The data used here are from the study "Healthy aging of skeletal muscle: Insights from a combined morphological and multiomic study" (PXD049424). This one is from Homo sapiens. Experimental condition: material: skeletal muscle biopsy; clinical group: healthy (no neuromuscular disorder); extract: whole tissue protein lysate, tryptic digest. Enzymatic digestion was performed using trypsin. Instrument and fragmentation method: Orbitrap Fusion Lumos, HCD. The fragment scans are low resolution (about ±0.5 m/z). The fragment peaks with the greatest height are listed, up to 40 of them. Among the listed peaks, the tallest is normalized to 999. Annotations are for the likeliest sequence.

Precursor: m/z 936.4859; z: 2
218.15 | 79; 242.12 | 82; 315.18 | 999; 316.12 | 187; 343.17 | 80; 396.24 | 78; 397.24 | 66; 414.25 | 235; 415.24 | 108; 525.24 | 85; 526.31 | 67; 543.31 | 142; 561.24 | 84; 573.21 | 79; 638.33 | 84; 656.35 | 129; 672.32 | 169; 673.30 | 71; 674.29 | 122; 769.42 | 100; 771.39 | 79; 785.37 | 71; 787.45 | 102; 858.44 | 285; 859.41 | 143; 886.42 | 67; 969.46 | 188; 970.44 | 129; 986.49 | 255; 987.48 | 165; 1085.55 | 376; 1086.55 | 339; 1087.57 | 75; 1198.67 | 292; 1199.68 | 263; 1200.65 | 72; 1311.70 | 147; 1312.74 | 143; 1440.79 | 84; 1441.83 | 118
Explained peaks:
- 315.18: y3
- 1085.55: y10
- 1198.67: y11
- 858.44: y8
- 1199.68: y11 isotope
- 986.49: y9
- 414.25: y4
- 969.46: y9-NH3
- 672.32: y6
- 987.48: y9 isotope
- 1311.70: y12
- 1312.74: y12 isotope
- 859.41: y8 isotope
- 543.31: y5
- 970.44: y9-NH3 isotope
- 656.35: b7-H2O
- 674.29: b7
- 787.45: b8
- 769.42: b8-H2O
- 525.24: y5-H2O
- 561.24: b6
- 1440.79: y13
- 242.12: b3-H2O
- 343.17: b4-H2O
- 218.15: y2
- 396.24: y4-H2O
- 1200.65: b12
- 673.30: y6 isotope
- 886.42: b9
Proposed sequence: ATSTAELLVQGEEEVPAK
Posterior probability: 0.99
Modified residues: none
Theoretical neutral mass: 1870.9524 Da
Mass error: +2.6 ppm
Source protein: Titin (TTN, Q8WZ42)
Protein's organism: Homo sapiens
Stretches of unproven order: A1-A5, G11-E12, A17-K18